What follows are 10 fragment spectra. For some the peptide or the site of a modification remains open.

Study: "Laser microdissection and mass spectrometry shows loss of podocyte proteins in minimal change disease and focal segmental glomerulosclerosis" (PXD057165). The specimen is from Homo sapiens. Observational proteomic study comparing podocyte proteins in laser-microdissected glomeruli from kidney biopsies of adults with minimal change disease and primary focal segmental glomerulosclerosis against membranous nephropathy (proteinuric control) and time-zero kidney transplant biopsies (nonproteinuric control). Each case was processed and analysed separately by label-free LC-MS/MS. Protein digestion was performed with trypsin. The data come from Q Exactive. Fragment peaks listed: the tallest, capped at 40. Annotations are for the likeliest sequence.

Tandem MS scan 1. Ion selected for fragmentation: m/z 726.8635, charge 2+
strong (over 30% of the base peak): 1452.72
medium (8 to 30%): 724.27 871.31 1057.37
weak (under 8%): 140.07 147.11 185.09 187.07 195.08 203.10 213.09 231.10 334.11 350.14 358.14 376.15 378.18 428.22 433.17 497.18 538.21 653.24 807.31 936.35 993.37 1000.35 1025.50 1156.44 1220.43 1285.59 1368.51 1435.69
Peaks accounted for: no ion series assigned
ID: not identified

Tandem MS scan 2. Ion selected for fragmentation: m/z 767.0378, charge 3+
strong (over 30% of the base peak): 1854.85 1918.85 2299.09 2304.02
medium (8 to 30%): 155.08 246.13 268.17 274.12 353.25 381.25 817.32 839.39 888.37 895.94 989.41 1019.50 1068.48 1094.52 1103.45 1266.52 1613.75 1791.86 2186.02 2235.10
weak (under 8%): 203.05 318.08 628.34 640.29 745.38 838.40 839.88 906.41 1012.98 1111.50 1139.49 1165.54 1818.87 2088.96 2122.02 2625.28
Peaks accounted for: no ion series assigned
ID: not identified

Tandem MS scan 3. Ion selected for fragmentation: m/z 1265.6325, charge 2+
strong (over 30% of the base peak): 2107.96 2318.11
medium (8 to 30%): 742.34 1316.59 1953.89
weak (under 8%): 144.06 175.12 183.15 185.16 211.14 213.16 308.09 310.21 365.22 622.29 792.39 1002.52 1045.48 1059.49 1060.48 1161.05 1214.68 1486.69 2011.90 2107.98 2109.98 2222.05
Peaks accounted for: y(1) +R = 175.12; y(7) = 742.34; y(10) +P[Oxidation]GF = 1059.49; y(13) +P[Oxidation]GS = 1316.59; y(15) +GL = 1486.69; y(20) = 1953.89; y(22) +PG = 2107.96; y(24) +PL = 2318.11; b(2) +IV = 213.16; b(3) +P = 310.21; b(13) = 1214.68; y(22)-H2O^2+ = 1045.48; a(2) = 185.16; int. PL-CO = 183.15; int. PL = 211.14; int. PLPG = 365.22
ID: IVPLPGPP[Oxidation]GAEGLP[Oxidation]GSP[Oxidation]GFP[Oxidation]GPQGDR
Est. probability: 0.35
Competing matches: none of these (confidence 0.65)

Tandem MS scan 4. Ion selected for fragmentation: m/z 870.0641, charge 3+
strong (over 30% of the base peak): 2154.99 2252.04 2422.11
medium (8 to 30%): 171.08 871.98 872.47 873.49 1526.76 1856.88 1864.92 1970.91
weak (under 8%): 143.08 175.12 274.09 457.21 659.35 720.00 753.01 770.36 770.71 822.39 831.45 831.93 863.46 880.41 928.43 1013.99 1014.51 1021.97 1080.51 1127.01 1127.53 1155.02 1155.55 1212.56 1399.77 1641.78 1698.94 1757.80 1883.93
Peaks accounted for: no ion series assigned
ID: unknown

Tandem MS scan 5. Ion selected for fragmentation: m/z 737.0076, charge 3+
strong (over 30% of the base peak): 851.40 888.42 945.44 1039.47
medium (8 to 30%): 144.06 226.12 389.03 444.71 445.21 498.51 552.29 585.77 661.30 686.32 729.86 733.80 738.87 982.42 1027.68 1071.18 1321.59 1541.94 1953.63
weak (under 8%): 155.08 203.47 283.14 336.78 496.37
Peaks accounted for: y(8) = 888.42; y(8)^2+ = 444.71; y(9) +G = 945.44; y(11)^2+ +PQ = 585.77; b(6) = 552.29; b(9) +P[Oxidation]GE = 851.40; b(10) +M = 982.42; b(11) +G = 1039.47; b(14) +PQG = 1321.59; b(14)^2+ = 661.30; int. GP = 155.08; int. PQ = 226.12; int. GPQ = 283.14
ID: RGPP[Oxidation]GAP[Oxidation]GEMGPQGPP[Oxidation]GEP[Oxidation]GFR
Est. probability: 0.35
Competing matches: none of these (confidence 0.65)

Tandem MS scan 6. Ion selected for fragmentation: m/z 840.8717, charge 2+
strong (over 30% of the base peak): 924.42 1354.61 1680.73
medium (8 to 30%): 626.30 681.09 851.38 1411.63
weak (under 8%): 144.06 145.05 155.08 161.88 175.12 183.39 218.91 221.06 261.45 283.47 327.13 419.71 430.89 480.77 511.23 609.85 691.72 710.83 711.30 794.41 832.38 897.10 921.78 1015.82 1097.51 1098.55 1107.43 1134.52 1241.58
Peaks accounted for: y(1) +R = 175.12; y(6) = 626.30; y(9) +P[Oxidation]GQ = 924.42; y(12) +P[Oxidation]GF = 1241.58; y(13) +P[Oxidation] = 1354.61; y(14) +G = 1411.63; b(2) +GP = 155.08; b(4) +DG = 327.13; precursor = 1680.73
ID: GPDGP[Oxidation]P[Oxidation]GFP[Oxidation]GQP[Oxidation]GSHGR
Est. probability: 0.40
Competing matches: none of these (confidence 0.60)

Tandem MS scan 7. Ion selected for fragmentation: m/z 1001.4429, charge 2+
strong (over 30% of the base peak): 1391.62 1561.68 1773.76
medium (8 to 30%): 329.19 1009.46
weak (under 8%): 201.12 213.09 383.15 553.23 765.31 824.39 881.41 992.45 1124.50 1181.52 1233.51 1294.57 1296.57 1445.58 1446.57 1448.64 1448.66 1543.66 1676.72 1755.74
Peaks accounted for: y(3) +GPR = 329.19; y(8) = 824.39; y(9) +G = 881.41; y(10) +Q = 1009.46; y(11) +D = 1124.50; y(12) +G = 1181.52; y(13) +P[Oxidation] = 1294.57; y(14) +P = 1391.62; y(15) +G = 1448.64; y(16) +P[Oxidation] = 1561.68; y(17) +D = 1676.72; y(18) +P = 1773.76; y(18)-H2O = 1755.74; a(2) = 201.12; precursor-H2O^2+ = 992.45; int. PD = 213.09; int. PDP[Oxidation]G = 383.15; int. P[Oxidation]GPP[Oxidation]GD = 553.23
ID: DIPDP[Oxidation]GPP[Oxidation]GDQGP[Oxidation]P[Oxidation]GPDGPR
Est. probability: 0.35
Competing matches: DIPDP[Oxidation]GPP[Oxidation]GDQGPP[Oxidation]GP[Oxidation]DGPR (confidence 0.35); none of these (confidence 0.30)
The peaks do not settle the modification site.

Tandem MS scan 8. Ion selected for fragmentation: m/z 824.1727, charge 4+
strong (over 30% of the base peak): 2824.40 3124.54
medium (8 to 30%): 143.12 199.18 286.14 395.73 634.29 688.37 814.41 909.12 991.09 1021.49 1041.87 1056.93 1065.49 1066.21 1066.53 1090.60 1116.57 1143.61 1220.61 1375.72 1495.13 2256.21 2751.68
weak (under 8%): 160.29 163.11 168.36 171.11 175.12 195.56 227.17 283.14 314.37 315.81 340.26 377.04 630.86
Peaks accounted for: y(1) +R = 175.12; y(11)^2+ = 630.86; y(12) +S[Formyl] = 1375.72; y(12)^2+ = 688.37; y(19)^2+ = 1066.53; y(26) = 2824.40; y(29)^3+ +DAL = 1041.87; b(2) +VA = 171.11; b(3) +D = 286.14; a(2) = 143.12; int. PNA = 283.14
ID: VADALTNAVAHVDDMPNALS[Formyl]ALSDLHAHKLR
Est. probability: 0.20
Competing matches: VADALTNAVAHVDDMPNALSALSDLHAHK[Formyl]LR (confidence 0.15); none of these (confidence 0.65)
The peaks do not settle the modification site.

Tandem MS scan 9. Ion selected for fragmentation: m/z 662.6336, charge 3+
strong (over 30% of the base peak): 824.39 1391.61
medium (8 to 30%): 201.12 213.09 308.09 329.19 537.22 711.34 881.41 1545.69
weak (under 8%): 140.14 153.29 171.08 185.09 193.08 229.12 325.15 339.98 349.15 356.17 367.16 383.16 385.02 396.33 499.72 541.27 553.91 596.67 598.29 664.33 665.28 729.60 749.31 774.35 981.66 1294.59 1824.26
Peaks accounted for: y(3) +GPR = 329.19; y(5) +PD = 541.27; y(6) +G = 598.29; y(7) +P[Oxidation] = 711.34; y(7)^2+ = 356.17; y(8) +P[Oxidation] = 824.39; y(9) +G = 881.41; y(13) = 1294.59; y(14) +P = 1391.61; y(16) +PG = 1545.69; b(2) +DI = 229.12; a(2) = 201.12; int. P[Oxidation]G = 171.08; int. PD-CO = 185.09; int. PD = 213.09; int. GPP[Oxidation]G = 325.15; int. PDPG = 367.16; int. PP[Oxidation]GD = 383.16
ID: DIPDPGPP[Oxidation]GDQGP[Oxidation]P[Oxidation]GPDGPR
Est. probability: 0.35
Competing matches: DIPDP[Oxidation]GPPGDQGP[Oxidation]P[Oxidation]GPDGPR (confidence 0.30); none of these (confidence 0.35)
The peaks do not settle the modification site.

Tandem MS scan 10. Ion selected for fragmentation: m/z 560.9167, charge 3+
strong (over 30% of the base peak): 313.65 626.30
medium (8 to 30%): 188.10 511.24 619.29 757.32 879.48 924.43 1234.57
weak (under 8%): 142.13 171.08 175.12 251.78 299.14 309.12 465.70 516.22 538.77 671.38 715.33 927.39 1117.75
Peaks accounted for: y(1) +R = 175.12; y(6) = 626.30; y(6)^2+ = 313.65; y(9) +P[Oxidation]GQ = 924.43; b(2) +GP[Oxidation] = 171.08; b(8) = 757.32; b(10) +P[Oxidation]G = 927.39; int. P[Oxidation]GQ = 299.14
ID: GP[Oxidation]DGPP[Oxidation]GFP[Oxidation]GQP[Oxidation]GSHGR
Est. probability: 0.25
Competing matches: GPDGP[Oxidation]P[Oxidation]GFP[Oxidation]GQP[Oxidation]GSHGR (confidence 0.10); none of these (confidence 0.65)
The peaks do not settle the modification site.